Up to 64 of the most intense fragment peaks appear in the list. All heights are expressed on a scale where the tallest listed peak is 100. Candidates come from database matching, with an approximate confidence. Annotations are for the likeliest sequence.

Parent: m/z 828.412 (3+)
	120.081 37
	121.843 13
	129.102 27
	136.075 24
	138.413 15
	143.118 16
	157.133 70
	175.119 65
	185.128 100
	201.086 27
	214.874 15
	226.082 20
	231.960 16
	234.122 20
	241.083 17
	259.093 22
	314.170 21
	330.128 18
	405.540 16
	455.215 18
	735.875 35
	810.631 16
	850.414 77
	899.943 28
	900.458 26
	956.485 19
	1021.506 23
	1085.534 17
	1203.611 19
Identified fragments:
| m/z | ion |
|---|---|
| 157.133 | a2 |
| 175.119 | y1 |
| 185.128 | b2 |
| 201.086 | internal AE |
| 241.083 | internal EE-H2O |
| 259.093 | internal EE |
| 314.170 | b3 |
| 330.128 | internal AEE |
| 455.215 | internal LPDE |
| 735.875 | y12^2 |
| 850.414 | y14^2 |
| 899.943 | y15^2 |
| 900.458 | y7 |
| 956.485 | y16^2 |
| 1085.534 | y18^2 |
First choice: IAEEELVNDELSQLPDEIRDR
Posterior probability: 0.90
Next best: nothing close
Elemental formula: C104H171N29O41 | Theoretical neutral mass: 2482.2187 Da | Intensity explained: 67% | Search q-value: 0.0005 | Source protein: Multidrug resistance-associated protein 1 (TRIADDRAFT_50946, B3S9B6)

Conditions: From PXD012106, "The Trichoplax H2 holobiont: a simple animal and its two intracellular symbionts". The origin of the sample is Trichoplax sp. H2. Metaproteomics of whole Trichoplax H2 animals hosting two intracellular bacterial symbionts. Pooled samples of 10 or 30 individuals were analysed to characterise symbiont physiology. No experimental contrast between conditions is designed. Sample conditions: material: whole animals. Proteolysis was carried out with trypsin. The peptide ions were fragmented by HCD; the mass spectrometer was Q Exactive.